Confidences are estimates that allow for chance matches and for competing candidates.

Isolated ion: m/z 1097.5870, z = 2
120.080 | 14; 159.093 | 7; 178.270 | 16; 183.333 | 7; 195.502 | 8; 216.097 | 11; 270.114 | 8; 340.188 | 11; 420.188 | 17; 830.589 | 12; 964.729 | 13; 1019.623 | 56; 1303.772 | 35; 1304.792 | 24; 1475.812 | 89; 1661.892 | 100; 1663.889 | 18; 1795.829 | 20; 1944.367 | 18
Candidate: NTFGIWGDGNLGYITAILLR
Estimated probability: 0.90
PTMs: none; Elemental formula: C102H156N26O28; Monoisotopic mass: 2193.1582 Da; Precursor mass error: +0.6 ppm; Matched intensity: 68%; Cleavages seen: 6 of 19; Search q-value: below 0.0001; Neutral mass: 2193.159 Da; Stretches of unproven order: N1-T2, F3-G4, G7-D8, G9-L11, G12-R20
Ions assigned:
  120.080 imm. F
  159.093 imm. W
  216.097 b(2)
  420.188 b(4)
  1019.623 y(9)
  1303.772 y(12)
  1475.812 y(14)
  1661.892 y(15)

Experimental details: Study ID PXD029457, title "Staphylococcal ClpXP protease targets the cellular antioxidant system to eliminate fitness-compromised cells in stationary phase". Taxon: Staphylococcus aureus. The study asks how Staphylococcus aureus maintains population fitness in stationary phase after growth with excess glucose, proposing that acetate-induced protein damage triggers ClpXP-dependent cell death by degrading antioxidant capacity. Proteomes of a clpP mutant and wild type were compared in stationary phase, with three biological replicates per group. Digestion protease: trypsin. Instrument = Orbitrap Fusion Lumos.